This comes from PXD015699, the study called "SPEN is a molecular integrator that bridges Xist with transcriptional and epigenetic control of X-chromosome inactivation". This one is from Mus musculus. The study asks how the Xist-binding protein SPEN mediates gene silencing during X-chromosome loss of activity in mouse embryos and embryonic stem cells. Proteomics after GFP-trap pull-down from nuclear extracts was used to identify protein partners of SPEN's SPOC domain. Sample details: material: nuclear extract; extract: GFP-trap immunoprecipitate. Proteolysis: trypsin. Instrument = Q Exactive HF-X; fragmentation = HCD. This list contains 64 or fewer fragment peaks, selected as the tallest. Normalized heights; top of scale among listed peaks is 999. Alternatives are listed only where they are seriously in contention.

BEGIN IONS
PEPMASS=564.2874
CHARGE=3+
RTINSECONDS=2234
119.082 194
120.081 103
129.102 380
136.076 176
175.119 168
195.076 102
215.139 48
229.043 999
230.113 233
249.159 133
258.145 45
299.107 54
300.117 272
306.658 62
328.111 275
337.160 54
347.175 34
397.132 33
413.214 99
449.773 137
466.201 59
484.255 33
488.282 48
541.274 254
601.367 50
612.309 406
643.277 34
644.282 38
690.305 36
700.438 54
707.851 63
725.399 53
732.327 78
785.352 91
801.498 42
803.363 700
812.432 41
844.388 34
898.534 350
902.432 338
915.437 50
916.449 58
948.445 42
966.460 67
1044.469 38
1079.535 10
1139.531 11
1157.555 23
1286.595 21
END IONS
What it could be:
  IYKEIECSIAGAHEK (confidence 99%)
Mods: none
Calculated monoisotopic mass: 1689.8396 Da
Share of listed intensity explained: 31%
Bond coverage: 11 of 14
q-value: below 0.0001
Measured neutral mass: 1689.840 Da
Peak annotations: {"y3": 413.214, "y4": 484.255, "y5": 541.274, "y6": 612.309, "y6++": 306.658, "y7": 725.399, "y8": 812.432, "y9": 915.437, "y10": 1044.469, "y11": 1157.555, "y12": 1286.595, "y13++": 707.851, "b8": 966.460, "b9": 1079.535, "y1-H2O": 129.102, "y2-H2O": 258.145, "y11-H2O": 1139.531, "b8-H2O": 948.445, "a2": 249.159, "internal AGAH": 337.160, "immonium Y": 136.076}